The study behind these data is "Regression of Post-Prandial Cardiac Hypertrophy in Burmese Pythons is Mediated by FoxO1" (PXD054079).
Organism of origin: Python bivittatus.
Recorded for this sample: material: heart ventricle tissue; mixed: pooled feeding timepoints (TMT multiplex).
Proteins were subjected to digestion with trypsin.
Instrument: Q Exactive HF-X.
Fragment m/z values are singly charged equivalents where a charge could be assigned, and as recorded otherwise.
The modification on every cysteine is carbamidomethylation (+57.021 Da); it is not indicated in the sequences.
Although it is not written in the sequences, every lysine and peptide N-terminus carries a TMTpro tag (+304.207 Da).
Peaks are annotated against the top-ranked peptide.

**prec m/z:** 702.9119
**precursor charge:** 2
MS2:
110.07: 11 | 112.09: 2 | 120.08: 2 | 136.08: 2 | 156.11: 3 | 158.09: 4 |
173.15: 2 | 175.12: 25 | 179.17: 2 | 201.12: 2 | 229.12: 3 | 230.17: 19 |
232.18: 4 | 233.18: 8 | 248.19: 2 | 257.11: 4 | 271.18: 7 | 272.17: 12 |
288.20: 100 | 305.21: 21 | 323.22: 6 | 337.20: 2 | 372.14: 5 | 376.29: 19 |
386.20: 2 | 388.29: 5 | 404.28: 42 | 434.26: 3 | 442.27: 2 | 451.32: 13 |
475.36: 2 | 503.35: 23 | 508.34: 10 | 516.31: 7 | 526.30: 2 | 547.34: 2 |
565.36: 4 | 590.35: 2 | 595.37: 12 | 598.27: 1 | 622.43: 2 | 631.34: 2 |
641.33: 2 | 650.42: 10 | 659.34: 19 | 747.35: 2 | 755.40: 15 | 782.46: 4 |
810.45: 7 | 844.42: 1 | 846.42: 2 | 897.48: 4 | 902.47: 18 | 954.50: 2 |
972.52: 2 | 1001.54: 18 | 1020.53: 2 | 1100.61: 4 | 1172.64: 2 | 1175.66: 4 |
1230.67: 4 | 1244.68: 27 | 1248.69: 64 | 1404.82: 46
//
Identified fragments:
| m/z | ion |
|---|---|
| 120.08 | imm. F |
| 305.21 | tag ion |
| 376.29 | a1 |
| 404.28 | b1 |
| 451.32 | y1 |
| 475.36 | a2 |
| 503.35 | b2 |
| 508.34 | y2 |
| 595.37 | y3 |
| 622.43 | a3 |
| 650.42 | b3 |
| 755.40 | y4 |
| 782.46 | a4 |
| 810.45 | b4 |
| 897.48 | b5 |
| 902.47 | y5 |
| 954.50 | b6 |
| 1001.54 | y6 |
| 1404.82 | prec |
Proposed sequence: VVFCSGK (confidence 0.99)
Formula: C51[13C]14H107N11[15N]4O16S
Precursor error: +0.0 ppm
Cleavages seen: 6 of 6
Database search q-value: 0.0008
Protein's organism: Python bivittatus